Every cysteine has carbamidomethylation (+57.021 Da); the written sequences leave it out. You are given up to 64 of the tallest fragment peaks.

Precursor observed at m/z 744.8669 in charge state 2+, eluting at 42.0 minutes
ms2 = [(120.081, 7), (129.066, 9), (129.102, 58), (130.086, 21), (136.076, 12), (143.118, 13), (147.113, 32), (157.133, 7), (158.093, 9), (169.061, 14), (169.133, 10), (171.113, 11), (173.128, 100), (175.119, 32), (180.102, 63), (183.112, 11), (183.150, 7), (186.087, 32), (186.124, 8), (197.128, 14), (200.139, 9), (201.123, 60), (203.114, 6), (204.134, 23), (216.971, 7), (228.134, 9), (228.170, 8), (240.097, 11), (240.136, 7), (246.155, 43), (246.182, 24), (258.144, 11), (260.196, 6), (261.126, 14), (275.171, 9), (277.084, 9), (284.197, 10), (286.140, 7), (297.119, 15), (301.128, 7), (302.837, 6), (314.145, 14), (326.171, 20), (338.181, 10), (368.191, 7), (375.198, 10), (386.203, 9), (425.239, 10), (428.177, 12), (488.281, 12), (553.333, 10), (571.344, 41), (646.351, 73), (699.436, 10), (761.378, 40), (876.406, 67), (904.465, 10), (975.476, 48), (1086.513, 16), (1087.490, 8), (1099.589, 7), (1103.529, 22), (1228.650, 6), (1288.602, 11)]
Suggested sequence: SLGQQVDDGTLEAR
Confidence: secure
Also possible: none
Modifications: none
Elemental formula: C60H101N19O25
Theoretical neutral mass: 1487.7216 Da
Precursor mass error: -1.6 ppm
Explained intensity: 54%
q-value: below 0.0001
Protein: Phospholipid-binding lipoprotein (PMI3689, B4EXN9)
Protein positions: 40-53
Protein's organism: Proteus mirabilis
Fragment assignments: {"175.119": "y_1", "246.155": "y_2", "375.198": "y_3", "488.281": "y_4", "646.351": "y_6", "761.378": "y_7", "876.406": "y_8", "975.476": "y_9", "1103.529": "y_10", "1288.602": "y_12", "201.123": "b_2", "258.144": "b_3", "386.203": "b_4", "158.093": "y_1-17", "1086.513": "y_10-17", "183.112": "b_2-18", "240.136": "b_3-18", "368.191": "b_4-18", "173.128": "a_2", "143.118": "LG-28 internal", "171.113": "LG internal", "186.087": "GQ internal", "200.139": "QV-28 internal", "228.134": "QV internal", "314.145": "GQQ internal"}

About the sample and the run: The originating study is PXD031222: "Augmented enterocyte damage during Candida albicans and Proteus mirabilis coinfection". Species listed for the study: Candida albicans and Proteus mirabilis HI4320. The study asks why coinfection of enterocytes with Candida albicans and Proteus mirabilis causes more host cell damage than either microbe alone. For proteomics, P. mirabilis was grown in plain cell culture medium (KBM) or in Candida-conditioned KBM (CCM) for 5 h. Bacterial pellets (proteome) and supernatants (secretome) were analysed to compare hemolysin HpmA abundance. Experimental condition: strain: HI4320; medium: KBM cell culture medium; treatment: none (unconditioned medium); time: 5 h. The proteins had been digested by trypsin. MS/MS acquired on Q Exactive HF.